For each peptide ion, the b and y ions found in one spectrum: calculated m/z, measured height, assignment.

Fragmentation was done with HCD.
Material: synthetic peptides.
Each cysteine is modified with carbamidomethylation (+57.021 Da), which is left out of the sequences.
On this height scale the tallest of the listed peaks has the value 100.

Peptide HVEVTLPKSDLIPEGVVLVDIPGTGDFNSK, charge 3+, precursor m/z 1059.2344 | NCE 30
BEGIN PEAKS
* MZ=147.113|INT=1 = y1
* MZ=234.145|INT=2 = y2
* MZ=237.135|INT=24 = b2
* MZ=340.192|INT=1 = b6(2+)
* MZ=366.177|INT=7 = b3
* MZ=461.717|INT=3 = y9(2+)
* MZ=465.246|INT=12 = b4
* MZ=495.256|INT=9 = y4
* MZ=518.259|INT=1 = y10(2+)
* MZ=553.796|INT=4 = b10(2+)
* MZ=566.293|INT=8 = b5
* MZ=666.880|INT=6 = b12(2+)
* MZ=679.377|INT=36 = b6
* MZ=715.406|INT=2 = b13(2+)
* MZ=768.352|INT=3 = y7
* MZ=779.927|INT=3 = b14(2+)
* MZ=780.917|INT=1 = y15(2+)
* MZ=808.438|INT=7 = b15(2+)
* MZ=809.428|INT=13 = y16(2+)
* MZ=825.374|INT=5 = y8
* MZ=857.972|INT=21 = b16(2+)
* MZ=907.507|INT=21 = b17(2+)
* MZ=922.427|INT=100 = y9
* MZ=964.049|INT=11 = b18(2+)
* MZ=991.557|INT=1 = b9
* MZ=1013.583|INT=4 = b19(2+)
* MZ=1035.510|INT=15 = y10
* MZ=1071.096|INT=10 = b20(2+)
* MZ=1106.584|INT=2 = b10
* MZ=1127.638|INT=1 = b21(2+)
* MZ=1150.537|INT=23 = y11
* MZ=1219.668|INT=5 = b11
* MZ=1249.606|INT=18 = y12
* MZ=1332.752|INT=32 = b12
* MZ=1362.690|INT=14 = y13
* MZ=1461.758|INT=8 = y14
* MZ=1558.848|INT=1 = b14
* MZ=1560.827|INT=1 = y15
* MZ=1617.848|INT=2 = y16
* MZ=1714.937|INT=1 = b16
* MZ=1814.006|INT=1 = b17
* MZ=1843.944|INT=6 = y18
END PEAKS

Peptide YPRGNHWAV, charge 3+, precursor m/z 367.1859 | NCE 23
BEGIN PEAKS
* MZ=118.086|INT=47 = y1
* MZ=189.123|INT=10 = y2
* MZ=363.178|INT=36 = b6(2+)
* MZ=420.217|INT=4 = y7(2+)
* MZ=456.217|INT=42 = b7(2+)
* MZ=468.744|INT=100 = y8(2+)
* MZ=491.736|INT=62 = b8(2+)
* MZ=588.289|INT=4 = b5
* MZ=725.348|INT=40 = b6
END PEAKS

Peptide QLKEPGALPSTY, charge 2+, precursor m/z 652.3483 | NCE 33
BEGIN PEAKS
* MZ=182.081|INT=36 = y1
* MZ=242.150|INT=8 = b2
* MZ=283.129|INT=68 = y2
* MZ=362.703|INT=3 = b7(2+)
* MZ=370.161|INT=12 = y3
* MZ=370.245|INT=4 = b3
* MZ=419.245|INT=3 = b8(2+)
* MZ=467.214|INT=100 = y4
* MZ=467.771|INT=2 = b9(2+)
* MZ=499.287|INT=17 = b4
* MZ=580.298|INT=9 = y5
* MZ=588.319|INT=1 = y11(2+)
* MZ=596.340|INT=40 = b5
* MZ=653.362|INT=2 = b6
* MZ=724.399|INT=16 = b7
* MZ=805.409|INT=8 = y8
* MZ=837.483|INT=40 = b8
* MZ=1021.568|INT=2 = b10
* MZ=1062.547|INT=5 = y10
END PEAKS

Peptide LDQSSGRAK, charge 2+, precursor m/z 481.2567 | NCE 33
BEGIN PEAKS
* MZ=147.113|INT=99 = y1
* MZ=218.150|INT=10 = y2
* MZ=229.118|INT=19 = b2
* MZ=367.201|INT=11 = y7(2+)
* MZ=424.715|INT=14 = y8(2+)
* MZ=431.272|INT=13 = y4
* MZ=518.305|INT=35 = y5
* MZ=605.337|INT=100 = y6
* MZ=733.395|INT=37 = y7
* MZ=848.422|INT=62 = y8
END PEAKS

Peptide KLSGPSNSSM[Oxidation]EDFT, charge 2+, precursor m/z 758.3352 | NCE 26
BEGIN PEAKS
* MZ=120.066|INT=9 = y1
* MZ=242.186|INT=15 = b2
* MZ=267.134|INT=51 = y2
* MZ=329.218|INT=20 = b3
* MZ=382.161|INT=2 = y3
* MZ=386.240|INT=10 = b4
* MZ=483.293|INT=2 = b5
* MZ=503.237|INT=8 = b10(2+)
* MZ=511.203|INT=5 = y4
* MZ=567.758|INT=14 = b11(2+)
* MZ=570.325|INT=12 = b6
* MZ=625.272|INT=100 = b12(2+)
* MZ=684.367|INT=23 = b7
* MZ=698.806|INT=27 = b13(2+)
* MZ=745.271|INT=1 = y6
* MZ=771.400|INT=17 = b8
* MZ=832.303|INT=3 = y7
* MZ=858.432|INT=19 = b9
* MZ=1005.467|INT=19 = b10
* MZ=1130.431|INT=2 = y10
* MZ=1134.510|INT=18 = b11
* MZ=1187.452|INT=4 = y11
* MZ=1249.536|INT=52 = b12
* MZ=1274.484|INT=2 = y12
* MZ=1396.605|INT=2 = b13
END PEAKS

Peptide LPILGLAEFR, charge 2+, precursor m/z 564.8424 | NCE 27
BEGIN PEAKS
* MZ=211.144|INT=60 = b2
* MZ=324.228|INT=51 = b3
* MZ=494.334|INT=19 = b5
* MZ=508.300|INT=100 = y9(2+)
* MZ=692.373|INT=91 = y6
* MZ=805.457|INT=65 = y7
* MZ=918.541|INT=29 = y8
END PEAKS

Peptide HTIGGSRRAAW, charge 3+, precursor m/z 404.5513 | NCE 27
BEGIN PEAKS
* MZ=205.097|INT=5 = y1
* MZ=239.114|INT=11 = b2
* MZ=276.134|INT=2 = y2
* MZ=277.140|INT=1 = b6(2+)
* MZ=330.190|INT=1 = y5(2+)
* MZ=352.198|INT=1 = b3
* MZ=355.191|INT=1 = b7(2+)
* MZ=373.706|INT=1 = y6(2+)
* MZ=402.217|INT=1 = y7(2+)
* MZ=409.219|INT=1 = b4
* MZ=430.728|INT=7 = y8(2+)
* MZ=433.241|INT=1 = b8(2+)
* MZ=468.760|INT=1 = b9(2+)
* MZ=487.270|INT=47 = y9(2+)
* MZ=503.272|INT=1 = y4
* MZ=504.278|INT=3 = b10(2+)
* MZ=537.794|INT=100 = y10(2+)
* MZ=860.449|INT=1 = y8
END PEAKS

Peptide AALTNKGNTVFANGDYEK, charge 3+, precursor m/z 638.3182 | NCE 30
BEGIN PEAKS
* MZ=143.081|INT=15 = b2
* MZ=147.113|INT=10 = y1
* MZ=256.166|INT=6 = b3
* MZ=276.155|INT=4 = y2
* MZ=357.213|INT=3 = b4
* MZ=385.711|INT=3 = b8(2+)
* MZ=436.235|INT=17 = b9(2+)
* MZ=439.219|INT=15 = y3
* MZ=471.256|INT=2 = b5
* MZ=472.211|INT=8 = y8(2+)
* MZ=485.769|INT=1 = b10(2+)
* MZ=554.246|INT=4 = y4
* MZ=611.267|INT=15 = y5
* MZ=721.849|INT=4 = y13(2+)
* MZ=725.310|INT=35 = y6
* MZ=770.416|INT=10 = b8
* MZ=778.871|INT=4 = y14(2+)
* MZ=796.347|INT=44 = y7
* MZ=829.394|INT=15 = y15(2+)
* MZ=871.463|INT=29 = b9
* MZ=885.936|INT=15 = y16(2+)
* MZ=921.455|INT=3 = y17(2+)
* MZ=943.416|INT=100 = y8
* MZ=970.532|INT=9 = b10
* MZ=1042.484|INT=6 = y9
* MZ=1314.596|INT=4 = y12
END PEAKS

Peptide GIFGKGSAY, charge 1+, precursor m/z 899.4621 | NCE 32
BEGIN PEAKS
* MZ=171.113|INT=38 = b2
* MZ=182.081|INT=7 = y1
* MZ=253.118|INT=10 = y2
* MZ=318.181|INT=46 = b3
* MZ=340.150|INT=4 = y3
* MZ=375.203|INT=48 = b4
* MZ=397.172|INT=4 = y4
* MZ=503.298|INT=22 = b5
* MZ=525.267|INT=100 = y5
* MZ=560.319|INT=86 = b6
* MZ=582.288|INT=91 = y6
* MZ=647.351|INT=47 = b7
* MZ=718.388|INT=39 = b8
* MZ=729.357|INT=53 = y7
* MZ=842.441|INT=2 = y8
END PEAKS

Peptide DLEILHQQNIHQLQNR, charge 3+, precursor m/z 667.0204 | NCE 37
BEGIN PEAKS
* MZ=175.119|INT=17 = y1
* MZ=229.118|INT=100 = b2
* MZ=289.162|INT=11 = y2
* MZ=358.161|INT=83 = b3
* MZ=361.198|INT=4 = b6(2+)
* MZ=398.215|INT=21 = y6(2+)
* MZ=417.220|INT=22 = y3
* MZ=454.757|INT=2 = y7(2+)
* MZ=471.245|INT=15 = b4
* MZ=511.778|INT=2 = y8(2+)
* MZ=530.305|INT=46 = y4
* MZ=546.278|INT=1 = b9(2+)
* MZ=575.807|INT=2 = y9(2+)
* MZ=584.329|INT=2 = b5
* MZ=639.837|INT=12 = y10(2+)
* MZ=658.363|INT=71 = y5
* MZ=671.349|INT=2 = b11(2+)
* MZ=708.366|INT=43 = y11(2+)
* MZ=721.388|INT=6 = b6
* MZ=735.378|INT=7 = b12(2+)
* MZ=764.908|INT=12 = y12(2+)
* MZ=795.422|INT=71 = y6
* MZ=821.450|INT=6 = y13(2+)
* MZ=849.446|INT=5 = b7
* MZ=885.972|INT=4 = y14(2+)
* MZ=908.506|INT=13 = y7
* MZ=977.505|INT=6 = b8
* MZ=1022.549|INT=21 = y8
* MZ=1091.548|INT=7 = b9
* MZ=1150.608|INT=29 = y9
* MZ=1204.632|INT=4 = b10
* MZ=1278.666|INT=21 = y10
* MZ=1415.725|INT=3 = y11
END PEAKS

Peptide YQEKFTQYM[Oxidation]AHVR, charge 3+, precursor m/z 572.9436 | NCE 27
BEGIN PEAKS
* MZ=175.119|INT=11 = y1
* MZ=274.187|INT=5 = y2
* MZ=292.129|INT=40 = b2
* MZ=315.163|INT=4 = y5(2+)
* MZ=396.695|INT=16 = y6(2+)
* MZ=411.246|INT=17 = y3
* MZ=421.172|INT=4 = b3
* MZ=463.224|INT=9 = b7(2+)
* MZ=482.283|INT=29 = y4
* MZ=511.248|INT=9 = y8(2+)
* MZ=584.782|INT=12 = y9(2+)
* MZ=629.319|INT=25 = y5
* MZ=648.830|INT=18 = y10(2+)
* MZ=713.351|INT=100 = y11(2+)
* MZ=777.380|INT=12 = y12(2+)
* MZ=792.382|INT=24 = y6
* MZ=797.383|INT=9 = b6
* MZ=925.441|INT=15 = b7
* MZ=1021.488|INT=3 = y8
* MZ=1168.557|INT=4 = y9
END PEAKS

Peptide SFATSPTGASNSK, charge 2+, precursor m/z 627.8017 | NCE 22
BEGIN PEAKS
* MZ=147.113|INT=9 = y1
* MZ=235.108|INT=36 = b2
* MZ=306.145|INT=33 = b3
* MZ=381.193|INT=11 = y8(2+)
* MZ=407.193|INT=25 = b4
* MZ=424.709|INT=5 = y9(2+)
* MZ=435.220|INT=7 = y4
* MZ=494.225|INT=15 = b5
* MZ=510.751|INT=27 = y11(2+)
* MZ=563.278|INT=7 = y6
* MZ=584.286|INT=9 = y12(2+)
* MZ=664.326|INT=12 = y7
* MZ=761.379|INT=100 = y8
* MZ=820.384|INT=9 = b9
* MZ=848.411|INT=45 = y9
* MZ=949.458|INT=32 = y10
* MZ=1020.496|INT=31 = y11
END PEAKS

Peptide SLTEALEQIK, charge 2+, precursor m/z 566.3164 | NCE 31
BEGIN PEAKS
* MZ=147.113|INT=38 = y1
* MZ=201.123|INT=70 = b2
* MZ=260.197|INT=9 = y2
* MZ=302.171|INT=19 = b3
* MZ=388.255|INT=12 = y3
* MZ=415.735|INT=7 = y7(2+)
* MZ=466.258|INT=13 = y8(2+)
* MZ=517.298|INT=24 = y4
* MZ=630.382|INT=36 = y5
* MZ=701.419|INT=89 = y6
* MZ=830.462|INT=75 = y7
* MZ=931.509|INT=100 = y8
END PEAKS

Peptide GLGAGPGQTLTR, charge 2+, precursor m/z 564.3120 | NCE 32
BEGIN PEAKS
* MZ=171.113|INT=22 = b2
* MZ=175.119|INT=8 = y1
* MZ=228.134|INT=44 = b3
* MZ=276.167|INT=9 = y2
* MZ=299.171|INT=7 = b4
* MZ=356.193|INT=5 = b5
* MZ=386.719|INT=59 = y7(2+)
* MZ=389.251|INT=9 = y3
* MZ=415.230|INT=41 = y8(2+)
* MZ=450.749|INT=4 = y9(2+)
* MZ=479.259|INT=7 = y10(2+)
* MZ=490.298|INT=23 = y4
* MZ=535.801|INT=2 = y11(2+)
* MZ=618.357|INT=11 = y5
* MZ=638.326|INT=1 = b8
* MZ=675.378|INT=23 = y6
* MZ=772.431|INT=81 = y7
* MZ=829.453|INT=100 = y8
* MZ=900.490|INT=12 = y9
* MZ=957.511|INT=49 = y10
END PEAKS